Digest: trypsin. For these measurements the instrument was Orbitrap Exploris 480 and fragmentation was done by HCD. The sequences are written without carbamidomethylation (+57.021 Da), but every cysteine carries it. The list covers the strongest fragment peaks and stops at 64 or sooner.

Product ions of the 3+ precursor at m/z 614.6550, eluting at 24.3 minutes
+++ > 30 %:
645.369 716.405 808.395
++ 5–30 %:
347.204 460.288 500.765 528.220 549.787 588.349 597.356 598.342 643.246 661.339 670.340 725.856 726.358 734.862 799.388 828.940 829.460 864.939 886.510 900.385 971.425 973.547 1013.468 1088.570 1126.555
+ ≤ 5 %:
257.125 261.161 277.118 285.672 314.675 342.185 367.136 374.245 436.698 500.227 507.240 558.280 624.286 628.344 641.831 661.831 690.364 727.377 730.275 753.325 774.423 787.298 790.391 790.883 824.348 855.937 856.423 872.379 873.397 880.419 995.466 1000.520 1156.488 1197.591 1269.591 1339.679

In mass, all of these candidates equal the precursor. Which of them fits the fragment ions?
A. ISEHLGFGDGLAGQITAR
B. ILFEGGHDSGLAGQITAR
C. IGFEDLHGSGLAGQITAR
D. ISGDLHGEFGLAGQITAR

The answer is B, ILFEGGHDSGLAGQITAR.

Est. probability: 99%
Peak annotations: [(808.40, "y16²⁺"), (645.37, "y6"), (716.41, "y7"), (864.94, "y17²⁺"), (670.34, "y14²⁺"), (347.20, "y3"), (460.29, "y4"), (1088.57, "y11"), (973.55, "y10"), (734.86, "y15²⁺"), (1013.47, "b10"), (886.51, "y9"), (726.36, "y15-H2O²⁺ iso1"), (725.86, "y15-H2O²⁺"), (588.35, "y5"), (799.39, "y16-H2O²⁺"), (1126.56, "b11"), (661.34, "y14-H2O²⁺"), (367.14, "internal GGHD"), (277.12, "internal FE"), (641.83, "y13²⁺"), (285.67, "y5-H2O²⁺"), (790.39, "b16-NH3²⁺"), (257.13, "internal AGQ"), (628.34, "y6-NH3"), (856.42, "y17-NH3²⁺"), (1339.68, "y14"), (661.83, "y14-NH3²⁺"), (374.25, "b3"), (314.68, "y6-NH3²⁺"), (1197.59, "b12"), (261.16, "internal LF"), (507.24, "b10²⁺"), (995.47, "b10-H2O"), (855.94, "y17-H2O²⁺")]